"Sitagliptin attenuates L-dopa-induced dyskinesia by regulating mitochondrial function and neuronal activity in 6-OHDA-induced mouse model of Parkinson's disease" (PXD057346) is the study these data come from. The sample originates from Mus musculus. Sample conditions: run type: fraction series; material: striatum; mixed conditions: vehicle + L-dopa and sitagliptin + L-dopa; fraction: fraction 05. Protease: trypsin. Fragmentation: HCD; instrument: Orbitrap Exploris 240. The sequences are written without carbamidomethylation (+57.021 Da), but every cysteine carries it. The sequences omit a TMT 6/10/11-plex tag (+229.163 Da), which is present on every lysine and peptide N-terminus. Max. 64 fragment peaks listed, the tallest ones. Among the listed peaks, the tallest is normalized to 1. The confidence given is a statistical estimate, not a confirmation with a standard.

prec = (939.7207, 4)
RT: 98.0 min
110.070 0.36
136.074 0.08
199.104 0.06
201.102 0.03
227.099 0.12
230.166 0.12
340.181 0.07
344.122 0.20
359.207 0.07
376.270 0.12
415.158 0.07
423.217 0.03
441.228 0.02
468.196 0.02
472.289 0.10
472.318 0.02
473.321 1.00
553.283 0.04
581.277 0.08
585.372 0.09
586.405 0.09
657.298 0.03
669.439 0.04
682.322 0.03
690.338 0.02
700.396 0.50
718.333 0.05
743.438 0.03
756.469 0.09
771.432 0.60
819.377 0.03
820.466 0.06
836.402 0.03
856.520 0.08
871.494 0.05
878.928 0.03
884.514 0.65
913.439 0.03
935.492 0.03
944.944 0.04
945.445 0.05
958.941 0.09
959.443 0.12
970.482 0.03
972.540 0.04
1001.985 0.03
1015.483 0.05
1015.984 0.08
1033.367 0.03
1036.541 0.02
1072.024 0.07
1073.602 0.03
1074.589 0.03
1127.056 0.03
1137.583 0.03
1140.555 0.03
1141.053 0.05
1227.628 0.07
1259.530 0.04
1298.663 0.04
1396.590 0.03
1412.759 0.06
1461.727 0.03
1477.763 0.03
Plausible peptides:
  ELLDALPMDAYTHGCILHPELTTDSM(ox)IPK (prob. 0.99)
Mods: oxidation on M26
Elemental formula: C160[13C]8H269N37[15N]2O51S3
Mass error: -13.0 ppm
Explained intensity: 88%
Protein's organism: Mus musculus
Measured neutral mass: 3754.854 Da
Residues whose order the peaks leave open: P7-D9, T12-G14, P19-L21, S25-M26
Peak assignments:
110.070 0.36 immonium H
136.074 0.08 immonium Y
199.104 0.06 int PE-CO
201.102 0.03 none
227.099 0.12 int PE
230.166 0.12 intact tag
340.181 0.07 int PEL
344.122 0.20 int PMD
359.207 0.07 b1
376.270 0.12 y1
415.158 0.07 int PMDA
423.217 0.03 none
441.228 0.02 int PELT
468.196 0.02 int HGCI
472.289 0.10 b2
472.318 0.02 none
473.321 1.00 y2
553.283 0.04 none
581.277 0.08 none
585.372 0.09 b3
586.405 0.09 y3
657.298 0.03 int PELTTD
669.439 0.04 y4-CH4SO
682.322 0.03 none
690.338 0.02 none
700.396 0.50 b4
718.333 0.05 none
743.438 0.03 a5
756.469 0.09 y5-CH4SO
771.432 0.60 b5
819.377 0.03 none
820.466 0.06 y5
836.402 0.03 none
856.520 0.08 a6
871.494 0.05 y6-CH4SO
878.928 0.03 b14++
884.514 0.65 b6
913.439 0.03 none
935.492 0.03 y6
944.944 0.04 none
945.445 0.05 none
958.941 0.09 b15++
959.443 0.12 b15++ iso1
970.482 0.03 none
972.540 0.04 y7-CH4SO
1001.985 0.03 none
1015.483 0.05 b16++
1015.984 0.08 b16++ iso1
1033.367 0.03 none
1036.541 0.02 y7
1072.024 0.07 b17++
1073.602 0.03 none
1074.589 0.03 none
1127.056 0.03 none
1137.583 0.03 y8
1140.555 0.03 b18++
1141.053 0.05 b18++ iso1
1227.628 0.07 b9
1259.530 0.04 none
1298.663 0.04 b10
1396.590 0.03 none
1412.759 0.06 y11-CH4SO
1461.727 0.03 b11
1477.763 0.03 none